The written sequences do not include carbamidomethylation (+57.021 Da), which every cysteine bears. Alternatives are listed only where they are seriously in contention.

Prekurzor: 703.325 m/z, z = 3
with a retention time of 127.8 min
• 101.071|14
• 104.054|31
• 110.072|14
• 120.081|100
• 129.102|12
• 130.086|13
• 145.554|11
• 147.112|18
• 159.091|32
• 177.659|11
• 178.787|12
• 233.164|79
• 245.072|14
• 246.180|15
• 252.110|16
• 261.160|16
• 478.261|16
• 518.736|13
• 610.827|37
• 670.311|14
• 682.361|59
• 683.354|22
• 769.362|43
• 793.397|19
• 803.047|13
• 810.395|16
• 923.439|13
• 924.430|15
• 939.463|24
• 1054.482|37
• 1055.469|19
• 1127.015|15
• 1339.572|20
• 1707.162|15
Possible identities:
#1 LFQEHNPGMDEQGFMTVK 99%
Modifications: none; Formula: C92H138N24O29S2; Theoretical neutral mass: 2106.9503 Da; Bond coverage: 9 of 17; From protein: Plastid lipid-associated protein/fibrillin conserved domain-containing protein (LOC112275294, A9RJA2); Protein positions: 336-353; Observed mass: 2106.953 Da; Residues the ladder does not order: L1-F2, Q3-N6, P7-G8, E11-Q12, G13-F14, M15-T16
Peak annotations:
147.112 → y1
246.180 → y2
478.261 → y4
682.361 → y6
939.463 → y8
670.311 → y12^2
261.160 → b2
769.362 → b6
923.439 → b8
1054.482 → b9
129.102 → y1-H2O
130.086 → y1-NH3
793.397 → y7-NH3
518.736 → b9-H2O^2
233.164 → a2
252.110 → int(HN)
101.071 → imm Q
104.054 → imm M
110.072 → imm H
120.081 → imm F

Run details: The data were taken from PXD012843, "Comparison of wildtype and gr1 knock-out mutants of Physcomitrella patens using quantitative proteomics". Sample species: Physcomitrium patens. Sample conditions: material: protonema; treatment: high light; time: 1 h; mixed genotypes: wild type background (plastid roGFP2 sensor line) and gr1 knockout. Cleavage enzyme: trypsin. Setup: Q Exactive, HCD.